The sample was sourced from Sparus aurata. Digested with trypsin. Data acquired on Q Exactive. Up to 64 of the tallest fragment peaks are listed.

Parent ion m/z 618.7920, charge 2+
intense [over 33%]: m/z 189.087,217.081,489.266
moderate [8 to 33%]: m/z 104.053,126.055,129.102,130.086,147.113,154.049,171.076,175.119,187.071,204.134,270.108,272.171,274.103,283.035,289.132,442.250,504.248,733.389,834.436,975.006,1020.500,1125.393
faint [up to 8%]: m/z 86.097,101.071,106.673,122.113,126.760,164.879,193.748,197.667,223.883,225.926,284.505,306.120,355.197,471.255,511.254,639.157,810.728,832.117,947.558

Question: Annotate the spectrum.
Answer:
y1 +K: 147.113
y2 +G: 204.134
y5 +PST: 489.266
y7 +IM: 733.389
y8 +T: 834.436
y10 +GE: 1020.500
b2 +SE: 217.081
b3 +G: 274.103
y1-H2O: 129.102
y1-NH3: 130.086
y5-H2O: 471.255
a2: 189.087
internal EG: 187.071
immonium L/I: 86.097
immonium M: 104.053

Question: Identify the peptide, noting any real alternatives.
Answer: SEGETIMPSTGK
Certainty: 99%